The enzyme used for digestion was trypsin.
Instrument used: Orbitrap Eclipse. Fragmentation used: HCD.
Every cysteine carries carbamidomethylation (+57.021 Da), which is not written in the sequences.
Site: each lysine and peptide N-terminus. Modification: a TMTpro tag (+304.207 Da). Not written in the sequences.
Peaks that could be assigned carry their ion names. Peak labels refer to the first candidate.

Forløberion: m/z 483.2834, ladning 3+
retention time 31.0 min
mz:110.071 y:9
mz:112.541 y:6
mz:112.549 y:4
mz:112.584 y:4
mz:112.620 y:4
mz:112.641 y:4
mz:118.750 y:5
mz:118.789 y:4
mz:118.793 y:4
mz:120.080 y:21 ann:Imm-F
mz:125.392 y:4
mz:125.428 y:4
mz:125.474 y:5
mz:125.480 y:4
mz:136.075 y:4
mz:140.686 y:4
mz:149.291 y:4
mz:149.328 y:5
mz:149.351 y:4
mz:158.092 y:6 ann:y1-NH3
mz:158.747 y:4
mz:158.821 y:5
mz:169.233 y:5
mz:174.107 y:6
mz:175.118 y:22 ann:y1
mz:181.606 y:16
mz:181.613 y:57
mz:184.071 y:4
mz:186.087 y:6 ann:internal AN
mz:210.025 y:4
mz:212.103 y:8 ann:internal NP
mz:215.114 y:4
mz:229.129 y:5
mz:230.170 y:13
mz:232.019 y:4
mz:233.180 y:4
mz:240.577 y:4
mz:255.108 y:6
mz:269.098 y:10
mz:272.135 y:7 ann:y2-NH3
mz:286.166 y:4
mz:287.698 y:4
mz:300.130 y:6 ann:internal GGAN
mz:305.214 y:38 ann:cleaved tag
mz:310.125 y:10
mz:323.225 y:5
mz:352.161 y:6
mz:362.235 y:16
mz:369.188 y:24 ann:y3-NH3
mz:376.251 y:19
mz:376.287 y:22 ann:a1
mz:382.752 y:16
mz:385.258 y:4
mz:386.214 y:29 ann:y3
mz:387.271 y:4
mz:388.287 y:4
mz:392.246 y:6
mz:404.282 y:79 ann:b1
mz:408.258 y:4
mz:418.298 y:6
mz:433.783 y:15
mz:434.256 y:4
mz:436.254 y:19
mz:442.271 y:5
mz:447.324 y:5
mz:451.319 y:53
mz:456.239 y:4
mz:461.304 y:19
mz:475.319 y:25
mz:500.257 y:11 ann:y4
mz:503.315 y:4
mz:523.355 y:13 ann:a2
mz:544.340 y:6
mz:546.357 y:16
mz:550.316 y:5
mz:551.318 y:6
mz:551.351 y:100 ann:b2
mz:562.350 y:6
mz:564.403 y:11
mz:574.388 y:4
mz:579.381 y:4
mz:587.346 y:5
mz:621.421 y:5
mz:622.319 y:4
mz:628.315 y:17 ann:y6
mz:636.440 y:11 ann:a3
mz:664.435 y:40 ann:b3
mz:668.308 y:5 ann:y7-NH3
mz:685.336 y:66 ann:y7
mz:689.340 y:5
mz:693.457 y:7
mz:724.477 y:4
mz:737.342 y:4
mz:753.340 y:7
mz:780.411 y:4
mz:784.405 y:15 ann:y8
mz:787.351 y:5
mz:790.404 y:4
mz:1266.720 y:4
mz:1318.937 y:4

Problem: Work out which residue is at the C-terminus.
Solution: R, arginine.

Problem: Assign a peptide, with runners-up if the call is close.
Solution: VFIVGGANPNR
Match probability: 99%

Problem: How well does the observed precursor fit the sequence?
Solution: Since the calculated m/z is 483.2829, the error works out to +1.1 ppm.

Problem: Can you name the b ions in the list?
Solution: b1, b2 and b3.